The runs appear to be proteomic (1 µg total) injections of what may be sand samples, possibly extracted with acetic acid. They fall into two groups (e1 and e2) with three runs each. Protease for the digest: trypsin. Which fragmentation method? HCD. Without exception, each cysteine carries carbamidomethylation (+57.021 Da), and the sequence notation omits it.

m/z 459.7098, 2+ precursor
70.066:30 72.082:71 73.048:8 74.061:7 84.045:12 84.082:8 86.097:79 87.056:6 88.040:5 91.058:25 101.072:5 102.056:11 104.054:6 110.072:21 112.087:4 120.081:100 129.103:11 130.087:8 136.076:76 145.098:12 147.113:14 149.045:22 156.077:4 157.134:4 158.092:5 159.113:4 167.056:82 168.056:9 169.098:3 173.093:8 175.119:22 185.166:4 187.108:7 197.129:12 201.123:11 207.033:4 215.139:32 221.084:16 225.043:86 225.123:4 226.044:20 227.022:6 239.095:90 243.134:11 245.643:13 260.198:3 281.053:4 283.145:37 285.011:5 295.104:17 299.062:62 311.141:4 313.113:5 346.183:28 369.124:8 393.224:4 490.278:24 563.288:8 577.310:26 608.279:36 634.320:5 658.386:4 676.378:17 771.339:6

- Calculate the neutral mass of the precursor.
  917.405 Da, which is the difference m/z − 1.00728 multiplied by 2.

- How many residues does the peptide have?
  A total of 7 residues.

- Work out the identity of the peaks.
  - 175.12: y1 +R
- 346.18: y3 +GN
- 608.28: y5 +FD
- 771.34: y6 +Y
- 311.14: b2 +FY
- 158.09: y1-NH3
- 283.15: a2
- 87.06: imm N
- 88.04: imm D
- 112.09: imm R-NH3
- 120.08: imm F
- 136.08: imm Y

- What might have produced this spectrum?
  1) FYFDGNR: fairly high

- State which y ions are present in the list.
  y1, y3, y5 and y6.

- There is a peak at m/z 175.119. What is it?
  That's y1 at m/z 175.119, in other words the last residue (R), charge 1+.

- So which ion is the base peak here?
  Ion imm F is the peak at m/z 120.081: the immonium ion of phenylalanine.